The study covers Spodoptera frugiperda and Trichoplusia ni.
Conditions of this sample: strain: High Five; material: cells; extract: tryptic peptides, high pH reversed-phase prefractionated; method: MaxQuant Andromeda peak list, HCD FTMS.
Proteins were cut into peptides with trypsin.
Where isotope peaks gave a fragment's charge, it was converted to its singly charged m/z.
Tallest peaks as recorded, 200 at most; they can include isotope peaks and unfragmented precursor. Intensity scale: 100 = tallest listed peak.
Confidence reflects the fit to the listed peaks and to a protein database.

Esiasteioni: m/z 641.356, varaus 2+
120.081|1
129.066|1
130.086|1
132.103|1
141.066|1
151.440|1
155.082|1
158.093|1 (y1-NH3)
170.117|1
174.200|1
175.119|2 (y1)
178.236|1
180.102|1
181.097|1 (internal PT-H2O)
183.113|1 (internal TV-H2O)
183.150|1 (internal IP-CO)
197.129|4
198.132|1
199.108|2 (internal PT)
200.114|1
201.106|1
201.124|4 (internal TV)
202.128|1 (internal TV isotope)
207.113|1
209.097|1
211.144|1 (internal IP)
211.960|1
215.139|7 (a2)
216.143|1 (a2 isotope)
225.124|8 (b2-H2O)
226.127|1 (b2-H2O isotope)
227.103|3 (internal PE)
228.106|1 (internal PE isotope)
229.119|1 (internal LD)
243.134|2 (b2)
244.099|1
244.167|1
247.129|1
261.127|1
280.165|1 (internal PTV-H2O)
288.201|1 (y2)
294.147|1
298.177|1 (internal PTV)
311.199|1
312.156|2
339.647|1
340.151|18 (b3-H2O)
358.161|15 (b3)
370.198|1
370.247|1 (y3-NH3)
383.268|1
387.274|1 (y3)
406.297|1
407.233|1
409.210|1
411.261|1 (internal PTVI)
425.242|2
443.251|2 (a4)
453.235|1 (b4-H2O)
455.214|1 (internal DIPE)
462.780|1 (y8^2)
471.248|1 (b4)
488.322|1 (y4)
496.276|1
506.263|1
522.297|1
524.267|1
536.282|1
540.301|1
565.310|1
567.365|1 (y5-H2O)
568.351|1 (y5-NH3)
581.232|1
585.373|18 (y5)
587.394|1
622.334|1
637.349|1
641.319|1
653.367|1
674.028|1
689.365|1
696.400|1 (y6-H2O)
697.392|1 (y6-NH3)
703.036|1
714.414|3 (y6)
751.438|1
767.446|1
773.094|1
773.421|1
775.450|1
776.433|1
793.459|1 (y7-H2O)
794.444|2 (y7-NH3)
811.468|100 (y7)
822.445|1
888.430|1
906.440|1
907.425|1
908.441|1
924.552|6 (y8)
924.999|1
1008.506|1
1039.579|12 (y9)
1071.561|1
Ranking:
  ELDIPEPTVIR [0.99]
Modified residues: none
Intensity explained: 92%
Backbone bonds with an ion: 9 of 10
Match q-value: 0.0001
From protein: Probable aminopeptidase NPEPL1 isoform X1 (LOC113494458, A0A7E5VJU0)
Observed mass: 1280.697 Da